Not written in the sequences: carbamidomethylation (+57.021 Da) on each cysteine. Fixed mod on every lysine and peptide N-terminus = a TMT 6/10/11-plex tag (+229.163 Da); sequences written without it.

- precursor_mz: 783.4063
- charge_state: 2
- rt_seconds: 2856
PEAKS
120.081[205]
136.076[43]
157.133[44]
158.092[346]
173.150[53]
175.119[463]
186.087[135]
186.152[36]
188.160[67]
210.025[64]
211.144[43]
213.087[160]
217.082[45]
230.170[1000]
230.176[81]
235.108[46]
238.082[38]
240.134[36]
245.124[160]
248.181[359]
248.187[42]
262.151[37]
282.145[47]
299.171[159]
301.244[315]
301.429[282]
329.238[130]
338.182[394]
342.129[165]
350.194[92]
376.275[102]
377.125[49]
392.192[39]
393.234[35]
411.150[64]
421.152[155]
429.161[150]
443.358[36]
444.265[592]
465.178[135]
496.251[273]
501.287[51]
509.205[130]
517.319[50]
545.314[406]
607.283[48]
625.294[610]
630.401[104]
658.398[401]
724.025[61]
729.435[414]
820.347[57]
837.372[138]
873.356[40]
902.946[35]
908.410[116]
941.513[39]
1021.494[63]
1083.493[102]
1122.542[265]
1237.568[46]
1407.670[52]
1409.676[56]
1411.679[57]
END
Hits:
  VDTIAPDESFSR, firm, 99%
PTMs: only the fixed ones
Mass error: +2.8 ppm
Cleavages seen: 9 of 11
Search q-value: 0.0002
Source protein: Ephrin type-B receptor 3 (Ephb3, P54754)
Residues: 149-160
Taxon: Mus musculus
Peak annotations:
| m/z | ion |
|---|---|
| 175.119 | y1 |
| 262.151 | y2 |
| 496.251 | y4 |
| 625.294 | y5 |
| 837.372 | y7 |
| 908.410 | y8 |
| 1021.494 | y9 |
| 1122.542 | y10 |
| 1237.568 | y11 |
| 329.238 | b1 |
| 444.265 | b2 |
| 545.314 | b3 |
| 658.398 | b4 |
| 729.435 | b5 |
| 941.513 | b7 |
| 158.092 | y1-NH3 |
| 245.124 | y2-NH3 |
| 392.192 | y3-NH3 |
| 607.283 | y5-H2O |
| 820.347 | y7-NH3 |
| 301.244 | a1 |
| 517.319 | a3 |
| 630.401 | a4 |
| 213.087 | internal PD |
| 217.082 | internal DT |
| 235.108 | internal SF |
| 342.129 | internal PDE |
| 429.161 | internal PDES |
| 120.081 | imm. F |
| 230.170 | whole tag |

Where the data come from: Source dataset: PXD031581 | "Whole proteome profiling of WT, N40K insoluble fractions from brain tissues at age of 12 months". The sample was prepared from Mus musculus. Experimental condition: run type: fraction series; material: hippocampus; time: 12 months of age; extract: RIPA-insoluble fraction (8 M urea, 2% SDS); tmt mix: wild type and N40K transgenic; fraction: 30. Protease for the digest: trypsin. Fragmentation was carried out by HCD, with Q Exactive HF as the instrument.